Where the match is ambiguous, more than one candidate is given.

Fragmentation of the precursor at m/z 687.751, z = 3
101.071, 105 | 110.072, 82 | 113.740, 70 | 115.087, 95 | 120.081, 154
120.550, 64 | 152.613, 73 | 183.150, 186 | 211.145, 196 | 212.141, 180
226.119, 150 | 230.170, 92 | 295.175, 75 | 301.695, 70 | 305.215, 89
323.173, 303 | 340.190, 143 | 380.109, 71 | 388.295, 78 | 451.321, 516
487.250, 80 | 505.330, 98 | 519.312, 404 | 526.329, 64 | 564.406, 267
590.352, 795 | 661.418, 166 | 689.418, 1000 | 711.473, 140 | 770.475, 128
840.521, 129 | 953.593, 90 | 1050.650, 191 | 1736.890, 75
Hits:
* [TMTpro]-VDAVPPQPLEFLK[TMTpro] 99%
Modified residues: a TMTpro tag on the N-terminus and a TMTpro tag on K13 | Formula: C85[13C]14H159N17[15N]4O25 | Theoretical neutral mass: 2060.2167 Da | Intensity explained: 78% | Backbone bonds with an ion: 9 of 12 | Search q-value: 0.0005 | Species: Mus musculus
Peak labels:
- 689.418: b4
- 590.352: b3
- 451.321: y1
- 519.312: b2
- 323.173: int. PPQ
- 564.406: y2
- 211.145: int. PL
- 1050.650: y6
- 183.150: int. PL-CO
- 661.418: a4
- 120.081: immonium F
- 226.119: int. PQ
- 340.190: int. PLE
- 711.473: y3
- 840.521: y4
- 101.071: immonium Q
- 953.593: y5
- 305.215: cleaved tag

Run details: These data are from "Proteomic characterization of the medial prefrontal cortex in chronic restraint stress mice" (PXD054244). organism=Mus musculus. Conditions of this sample: material: medial prefrontal cortex. The digest was prepared with trypsin. Run on Orbitrap Fusion Lumos.